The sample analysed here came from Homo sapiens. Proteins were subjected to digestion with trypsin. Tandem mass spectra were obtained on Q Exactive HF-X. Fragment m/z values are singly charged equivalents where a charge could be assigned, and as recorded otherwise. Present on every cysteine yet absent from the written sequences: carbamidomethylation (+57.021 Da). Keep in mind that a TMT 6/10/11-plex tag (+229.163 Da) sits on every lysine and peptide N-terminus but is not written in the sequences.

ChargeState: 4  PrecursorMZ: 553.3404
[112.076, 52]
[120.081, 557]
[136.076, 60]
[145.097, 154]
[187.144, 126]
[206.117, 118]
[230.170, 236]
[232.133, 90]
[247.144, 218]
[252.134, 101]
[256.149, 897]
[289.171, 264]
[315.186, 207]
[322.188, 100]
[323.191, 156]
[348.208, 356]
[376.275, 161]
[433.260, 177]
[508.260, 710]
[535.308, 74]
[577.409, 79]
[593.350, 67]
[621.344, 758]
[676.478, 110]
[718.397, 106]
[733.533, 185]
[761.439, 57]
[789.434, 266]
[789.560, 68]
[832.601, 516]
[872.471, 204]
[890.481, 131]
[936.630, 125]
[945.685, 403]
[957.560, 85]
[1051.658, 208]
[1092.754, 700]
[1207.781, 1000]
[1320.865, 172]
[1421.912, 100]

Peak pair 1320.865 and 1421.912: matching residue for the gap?
It works out to 101.047, which fits threonine (T) (residue mass 101.048).

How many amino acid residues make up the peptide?
Number of residues: 13.

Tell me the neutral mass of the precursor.
2209.332 Da, calculated as (m/z − 1.00728) × 4.

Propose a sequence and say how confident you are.
YDLPATIDFIVKK
Confidence in the match: 99%

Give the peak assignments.
y(1)	376.275
y(2)	733.533
y(3)	832.601
y(4)	945.685
y(5)	1092.754
y(6)	1207.781
y(7)	1320.865
y(8)	1421.912
b(2)	508.260
b(3)	621.344
b(4)	718.397
b(5)	789.434
b(6)	890.481
b(6)-H2O	872.471
a(3)	593.350
a(5)	761.439
immonium F	120.081
immonium Y	136.076
intact tag	230.170